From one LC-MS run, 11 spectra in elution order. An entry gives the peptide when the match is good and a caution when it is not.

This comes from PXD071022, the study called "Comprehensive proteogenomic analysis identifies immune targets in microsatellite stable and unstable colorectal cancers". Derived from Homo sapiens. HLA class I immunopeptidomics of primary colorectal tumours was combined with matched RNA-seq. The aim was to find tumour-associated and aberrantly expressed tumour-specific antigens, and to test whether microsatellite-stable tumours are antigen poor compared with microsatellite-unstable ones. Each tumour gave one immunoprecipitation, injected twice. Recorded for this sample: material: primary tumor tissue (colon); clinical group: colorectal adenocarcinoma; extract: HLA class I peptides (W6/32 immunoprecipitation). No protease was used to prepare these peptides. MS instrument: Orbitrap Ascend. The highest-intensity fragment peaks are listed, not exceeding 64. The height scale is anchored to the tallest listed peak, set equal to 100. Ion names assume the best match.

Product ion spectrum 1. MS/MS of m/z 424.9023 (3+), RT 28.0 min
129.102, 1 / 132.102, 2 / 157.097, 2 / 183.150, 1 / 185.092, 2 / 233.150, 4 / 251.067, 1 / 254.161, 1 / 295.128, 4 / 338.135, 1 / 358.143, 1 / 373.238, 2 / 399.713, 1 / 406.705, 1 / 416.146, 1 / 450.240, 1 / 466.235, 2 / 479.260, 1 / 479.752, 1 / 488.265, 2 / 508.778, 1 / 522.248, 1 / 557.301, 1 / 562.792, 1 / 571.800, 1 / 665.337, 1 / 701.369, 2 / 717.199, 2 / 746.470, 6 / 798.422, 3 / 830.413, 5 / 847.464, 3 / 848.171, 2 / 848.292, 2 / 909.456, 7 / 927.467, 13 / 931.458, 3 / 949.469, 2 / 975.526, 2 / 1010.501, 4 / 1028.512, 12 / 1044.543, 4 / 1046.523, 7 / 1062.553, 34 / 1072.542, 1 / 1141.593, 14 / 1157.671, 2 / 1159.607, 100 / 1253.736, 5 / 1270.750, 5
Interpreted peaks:
ion	m/z
y1	132.10
y2	233.15
y7	847.46
y8	975.53
y8++	488.27
y9	1062.55
y10	1159.61
b10	1141.59
y8-H2O++	479.26
y8-NH3++	479.75
y9-H2O	1044.54
b10-NH3++	562.79
a2	183.15
int. PS-CO	157.10
int. PS	185.09
Ranked matches: {"LPSQSRNKETL": "very high, 99%"}
Molecular formula: C53H93N17O19 | Explained intensity: 62%

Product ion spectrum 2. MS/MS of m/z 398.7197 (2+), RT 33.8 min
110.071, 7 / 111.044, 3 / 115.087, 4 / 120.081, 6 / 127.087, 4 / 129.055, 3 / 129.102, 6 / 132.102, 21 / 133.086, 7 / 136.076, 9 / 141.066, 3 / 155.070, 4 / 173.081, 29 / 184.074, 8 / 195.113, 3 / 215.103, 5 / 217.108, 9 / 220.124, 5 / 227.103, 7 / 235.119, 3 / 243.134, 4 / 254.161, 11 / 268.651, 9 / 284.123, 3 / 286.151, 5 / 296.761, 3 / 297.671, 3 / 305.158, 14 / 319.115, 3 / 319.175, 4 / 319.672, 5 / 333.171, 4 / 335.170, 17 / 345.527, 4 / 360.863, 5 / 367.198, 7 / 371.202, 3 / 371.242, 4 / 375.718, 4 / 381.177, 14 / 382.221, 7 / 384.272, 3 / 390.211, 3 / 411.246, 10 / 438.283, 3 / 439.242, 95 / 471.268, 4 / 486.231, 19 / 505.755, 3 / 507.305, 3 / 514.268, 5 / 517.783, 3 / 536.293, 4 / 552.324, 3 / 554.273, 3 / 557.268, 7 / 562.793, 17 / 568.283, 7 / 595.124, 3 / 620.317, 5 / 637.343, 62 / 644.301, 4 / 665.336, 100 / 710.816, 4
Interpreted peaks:
ion	m/z
y1	132.10
b2	254.16
b4	382.22
b5	439.24
b5++	220.12
b6	536.29
b6++	268.65
b7	665.34
b7++	333.17
y2-H2O	243.13
a5	411.25
a7	637.34
int. PE	227.10
int. GPE	284.12
Ranked matches: {"RPGAGPEL": "high, 95%"}
Molecular formula: C34H57N11O11 | Explained intensity: 53%

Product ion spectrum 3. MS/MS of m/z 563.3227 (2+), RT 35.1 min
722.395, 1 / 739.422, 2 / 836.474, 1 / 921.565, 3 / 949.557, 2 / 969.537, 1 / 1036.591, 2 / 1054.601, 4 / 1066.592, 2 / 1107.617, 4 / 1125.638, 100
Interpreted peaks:
ion	m/z
y9	969.54
b6	739.42
b7	836.47
b8	949.56
b9	1036.59
b6-NH3	722.40
a8	921.57
precursor	1125.64
Ranked matches: {"RPRVTEPISA": "high, 90%"}
Molecular formula: C48H84N16O15 | Explained intensity: 92%

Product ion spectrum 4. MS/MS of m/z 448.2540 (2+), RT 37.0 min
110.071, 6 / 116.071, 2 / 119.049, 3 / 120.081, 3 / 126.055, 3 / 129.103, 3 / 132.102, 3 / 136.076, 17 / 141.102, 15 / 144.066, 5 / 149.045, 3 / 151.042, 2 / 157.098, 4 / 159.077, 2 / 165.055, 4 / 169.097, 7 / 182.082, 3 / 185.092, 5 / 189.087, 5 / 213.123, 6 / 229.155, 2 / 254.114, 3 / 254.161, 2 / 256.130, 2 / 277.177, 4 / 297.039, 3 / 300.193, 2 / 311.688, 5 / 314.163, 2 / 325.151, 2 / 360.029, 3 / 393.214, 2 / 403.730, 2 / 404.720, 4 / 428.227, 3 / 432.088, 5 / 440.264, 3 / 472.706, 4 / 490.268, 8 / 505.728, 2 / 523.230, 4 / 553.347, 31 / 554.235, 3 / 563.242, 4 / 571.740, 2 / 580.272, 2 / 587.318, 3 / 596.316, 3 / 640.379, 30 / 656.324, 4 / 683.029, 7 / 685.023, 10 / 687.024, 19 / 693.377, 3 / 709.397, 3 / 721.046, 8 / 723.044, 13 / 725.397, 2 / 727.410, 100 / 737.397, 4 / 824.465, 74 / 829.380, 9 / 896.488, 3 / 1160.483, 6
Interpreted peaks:
ion	m/z
y1	132.10
y3	300.19
y5	553.35
y5++	277.18
y6	640.38
y7	727.41
y8	824.47
b2	169.10
b3	256.13
b6	596.32
y6-H2O++	311.69
y7-H2O	709.40
y8-H2O++	403.73
b4-H2O	325.15
a2	141.10
int. PS-CO	157.10
int. PS	185.09
int. PR	254.16
int. SSPR	428.23
Ranked matches: {"APSSPRPAL": "very high, 99%"}
Molecular formula: C39H66N12O12 | Explained intensity: 58%

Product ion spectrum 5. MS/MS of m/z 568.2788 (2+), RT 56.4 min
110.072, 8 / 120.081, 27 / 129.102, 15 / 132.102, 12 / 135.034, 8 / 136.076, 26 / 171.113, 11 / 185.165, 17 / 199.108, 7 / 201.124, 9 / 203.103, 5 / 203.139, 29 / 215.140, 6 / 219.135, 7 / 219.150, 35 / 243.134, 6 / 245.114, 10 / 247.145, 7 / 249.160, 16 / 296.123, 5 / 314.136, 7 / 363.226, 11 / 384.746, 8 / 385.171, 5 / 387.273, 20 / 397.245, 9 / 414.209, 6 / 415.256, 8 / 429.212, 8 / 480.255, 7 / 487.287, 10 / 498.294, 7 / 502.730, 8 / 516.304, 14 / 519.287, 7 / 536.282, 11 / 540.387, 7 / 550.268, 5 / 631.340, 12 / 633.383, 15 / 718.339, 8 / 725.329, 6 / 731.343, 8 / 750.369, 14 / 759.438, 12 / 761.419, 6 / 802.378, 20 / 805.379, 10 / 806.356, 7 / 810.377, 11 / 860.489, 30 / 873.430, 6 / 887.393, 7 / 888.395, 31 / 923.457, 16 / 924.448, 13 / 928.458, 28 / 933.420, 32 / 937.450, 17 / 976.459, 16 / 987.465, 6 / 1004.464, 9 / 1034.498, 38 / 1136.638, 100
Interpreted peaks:
ion	m/z
y1	132.10
y2	203.14
y9	937.45
y10	1034.50
b2	199.11
b3	314.14
b4	385.17
b7	731.34
b8	802.38
b9	933.42
b10	1004.46
b10++	502.73
b3-H2O	296.12
a2	171.11
a10	976.46
precursor-CH4SO++	536.28
Ranked matches: {"TPDAM[Oxidation]KAAMAL": "very high, 99%"}
Molecular formula: C47H82N12O16S2 | Explained intensity: 26%

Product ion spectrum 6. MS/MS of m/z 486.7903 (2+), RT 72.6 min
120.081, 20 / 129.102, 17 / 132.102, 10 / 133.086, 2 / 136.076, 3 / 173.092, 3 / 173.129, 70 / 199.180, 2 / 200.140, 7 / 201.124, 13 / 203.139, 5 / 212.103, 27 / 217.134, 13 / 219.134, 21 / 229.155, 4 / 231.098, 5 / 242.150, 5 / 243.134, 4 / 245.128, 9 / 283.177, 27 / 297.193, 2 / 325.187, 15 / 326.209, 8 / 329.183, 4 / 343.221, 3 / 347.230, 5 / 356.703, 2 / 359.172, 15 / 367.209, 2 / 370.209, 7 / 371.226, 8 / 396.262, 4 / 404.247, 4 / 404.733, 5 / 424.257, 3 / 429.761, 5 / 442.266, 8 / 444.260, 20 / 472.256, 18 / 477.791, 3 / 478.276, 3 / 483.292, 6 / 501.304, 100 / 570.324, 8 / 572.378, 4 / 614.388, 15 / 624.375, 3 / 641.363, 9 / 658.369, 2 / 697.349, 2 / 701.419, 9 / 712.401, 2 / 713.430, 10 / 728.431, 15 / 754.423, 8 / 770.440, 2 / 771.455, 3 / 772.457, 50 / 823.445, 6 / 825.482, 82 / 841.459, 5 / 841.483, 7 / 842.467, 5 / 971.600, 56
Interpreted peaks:
ion	m/z
y1	132.10
y2	203.14
y6	501.30
y7	614.39
y8	701.42
y9	772.46
b2	201.12
b9	770.44
b10	841.48
y3-H2O	242.15
b7-H2O	624.38
a2	173.13
precursor-NH3++	478.28
int. SLLG	371.23
Ranked matches: {"SLASLLGAGAL": "moderate, 75%", "LSQLSLAGAL": "very low, 20%"}
Likely co-fragmented peptide: FPNIPGKSL/2 at m/z 486.78, with y2 219.13, b2 245.13, y3 347.23, b3 359.17, b4 472.26, y7 728.43, b7 754.42, y8 825.48, b8 841.46

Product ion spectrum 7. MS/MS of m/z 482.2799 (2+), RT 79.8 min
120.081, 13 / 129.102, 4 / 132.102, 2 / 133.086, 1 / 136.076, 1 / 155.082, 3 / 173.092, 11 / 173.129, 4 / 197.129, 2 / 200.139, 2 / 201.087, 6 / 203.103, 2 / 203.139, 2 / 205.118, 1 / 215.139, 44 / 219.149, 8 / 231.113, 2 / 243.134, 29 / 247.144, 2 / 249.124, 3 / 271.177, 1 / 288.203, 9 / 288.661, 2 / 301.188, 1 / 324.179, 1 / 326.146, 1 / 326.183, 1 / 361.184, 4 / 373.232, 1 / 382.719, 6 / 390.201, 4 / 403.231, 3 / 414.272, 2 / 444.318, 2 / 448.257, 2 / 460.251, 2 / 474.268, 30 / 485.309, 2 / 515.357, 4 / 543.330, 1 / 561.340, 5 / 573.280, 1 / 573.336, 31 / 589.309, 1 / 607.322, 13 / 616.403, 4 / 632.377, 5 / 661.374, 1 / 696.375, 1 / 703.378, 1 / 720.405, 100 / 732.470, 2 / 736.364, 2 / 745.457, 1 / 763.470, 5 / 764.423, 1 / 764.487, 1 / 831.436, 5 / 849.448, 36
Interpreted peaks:
ion	m/z
y1	132.10
y2	203.14
y4	444.32
y5	515.36
y6	616.40
y7	763.47
b2	201.09
y7-H2O	745.46
y7-H2O++	373.23
a2	173.09
F immonium	120.08
Ranked matches: {"AEFTAKIAL": "high, 90%"}
Molecular formula: C45H74N10O13 | Explained intensity: 11%

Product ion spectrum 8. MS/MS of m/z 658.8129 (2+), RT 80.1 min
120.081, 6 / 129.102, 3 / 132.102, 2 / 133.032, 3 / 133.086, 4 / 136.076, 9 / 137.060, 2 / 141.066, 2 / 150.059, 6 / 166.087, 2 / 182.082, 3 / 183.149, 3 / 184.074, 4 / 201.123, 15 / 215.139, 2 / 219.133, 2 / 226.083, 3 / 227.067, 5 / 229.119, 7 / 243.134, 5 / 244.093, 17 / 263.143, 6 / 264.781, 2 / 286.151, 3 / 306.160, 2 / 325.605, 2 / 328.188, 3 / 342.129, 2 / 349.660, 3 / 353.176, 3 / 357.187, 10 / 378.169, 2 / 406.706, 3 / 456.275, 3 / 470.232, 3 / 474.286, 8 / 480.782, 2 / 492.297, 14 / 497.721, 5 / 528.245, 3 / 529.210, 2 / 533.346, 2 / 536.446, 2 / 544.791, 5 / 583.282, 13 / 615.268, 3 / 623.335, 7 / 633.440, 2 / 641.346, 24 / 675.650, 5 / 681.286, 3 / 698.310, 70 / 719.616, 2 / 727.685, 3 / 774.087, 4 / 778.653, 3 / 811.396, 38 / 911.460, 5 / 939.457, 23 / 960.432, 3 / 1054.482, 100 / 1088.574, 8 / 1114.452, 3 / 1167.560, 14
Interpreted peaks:
ion	m/z
y1	150.06
y2	263.14
y3	378.17
y8	960.43
b2	286.15
b3	357.19
b5	583.28
b6	698.31
b6++	349.66
b7	811.40
b8	939.46
b8++	470.23
b9	1054.48
b10	1167.56
b6-NH3	681.29
a8	911.46
int. DI-CO	201.12
int. DI	229.12
int. QD	244.09
int. PED	342.13
Ranked matches: {"REAPEDIQDLM": "very high, 99%"}
Molecular formula: C54H89N15O21S | Explained intensity: 65%

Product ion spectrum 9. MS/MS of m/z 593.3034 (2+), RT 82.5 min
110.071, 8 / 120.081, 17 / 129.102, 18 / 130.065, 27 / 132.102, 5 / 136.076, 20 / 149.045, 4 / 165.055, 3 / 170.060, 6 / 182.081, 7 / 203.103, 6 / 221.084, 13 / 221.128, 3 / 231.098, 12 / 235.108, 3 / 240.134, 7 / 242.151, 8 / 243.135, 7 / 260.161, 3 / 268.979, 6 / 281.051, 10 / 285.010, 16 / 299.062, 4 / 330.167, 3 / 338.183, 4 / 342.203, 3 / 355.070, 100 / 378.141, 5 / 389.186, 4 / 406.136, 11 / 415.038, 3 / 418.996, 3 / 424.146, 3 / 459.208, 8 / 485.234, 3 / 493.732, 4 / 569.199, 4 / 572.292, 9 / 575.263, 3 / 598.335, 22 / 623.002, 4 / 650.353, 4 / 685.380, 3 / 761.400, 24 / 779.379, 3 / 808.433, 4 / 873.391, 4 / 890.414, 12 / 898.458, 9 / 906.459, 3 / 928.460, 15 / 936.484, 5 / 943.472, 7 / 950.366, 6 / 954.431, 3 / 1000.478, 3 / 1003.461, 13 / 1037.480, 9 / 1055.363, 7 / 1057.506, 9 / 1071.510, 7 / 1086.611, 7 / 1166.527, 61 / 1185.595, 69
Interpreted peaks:
ion	m/z
y1	132.10
y2	260.16
y5	650.35
y7	928.46
y8	1057.51
b3	389.19
b6	779.38
y2-H2O	242.15
y2-NH3	243.14
b2-H2O	240.13
b8-NH3	1037.48
precursor	1185.60
F immonium	120.08
Ranked matches: {"KEMFKDFQL": "high, 90%"}
Molecular formula: C55H84N12O15S | Explained intensity: 23%

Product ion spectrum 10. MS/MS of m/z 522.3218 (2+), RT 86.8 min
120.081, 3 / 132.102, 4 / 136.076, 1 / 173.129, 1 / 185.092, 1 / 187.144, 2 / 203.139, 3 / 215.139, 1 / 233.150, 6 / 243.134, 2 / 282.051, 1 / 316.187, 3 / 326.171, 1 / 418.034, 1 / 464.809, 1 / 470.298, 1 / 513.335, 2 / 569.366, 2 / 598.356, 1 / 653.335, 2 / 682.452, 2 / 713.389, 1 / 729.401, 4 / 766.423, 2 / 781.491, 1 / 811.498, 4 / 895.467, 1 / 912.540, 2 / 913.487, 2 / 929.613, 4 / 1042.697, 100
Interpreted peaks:
ion	m/z
y1	132.10
y2	233.15
b4	470.30
b5	569.37
b6	682.45
b7	811.50
b8	912.54
y2-H2O	215.14
Ranked matches: {"KEIVVLETL": "high, 90%"}
Molecular formula: C48H86N10O15 | Explained intensity: 13%

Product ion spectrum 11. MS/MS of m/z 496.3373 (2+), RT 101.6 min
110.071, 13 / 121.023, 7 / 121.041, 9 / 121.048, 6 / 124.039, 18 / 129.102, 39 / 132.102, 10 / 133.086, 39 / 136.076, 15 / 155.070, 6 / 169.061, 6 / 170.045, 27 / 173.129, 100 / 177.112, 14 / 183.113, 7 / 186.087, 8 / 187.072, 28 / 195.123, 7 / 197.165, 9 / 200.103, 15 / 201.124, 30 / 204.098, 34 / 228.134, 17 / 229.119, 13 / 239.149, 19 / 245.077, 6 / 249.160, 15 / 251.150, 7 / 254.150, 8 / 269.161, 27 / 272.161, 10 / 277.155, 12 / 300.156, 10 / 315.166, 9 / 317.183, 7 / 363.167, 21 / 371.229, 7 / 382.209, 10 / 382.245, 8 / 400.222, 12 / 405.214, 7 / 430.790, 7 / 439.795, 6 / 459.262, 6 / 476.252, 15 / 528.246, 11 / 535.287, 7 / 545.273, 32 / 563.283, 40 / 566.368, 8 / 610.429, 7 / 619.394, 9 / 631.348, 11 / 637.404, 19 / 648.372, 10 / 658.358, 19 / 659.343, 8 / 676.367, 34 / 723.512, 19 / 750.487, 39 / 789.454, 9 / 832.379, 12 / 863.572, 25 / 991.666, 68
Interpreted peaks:
ion	m/z
y1	132.10
y2	269.16
y3	382.25
y5	566.37
y6	637.40
y7	750.49
y8	863.57
b6	610.43
b7	723.51
b8++	430.79
y2-H2O	251.15
precursor	991.67
H immonium	110.07
Ranked matches: {"KLLAAILHL": "low, 60%", "KILAAILHL": "low, 40%"}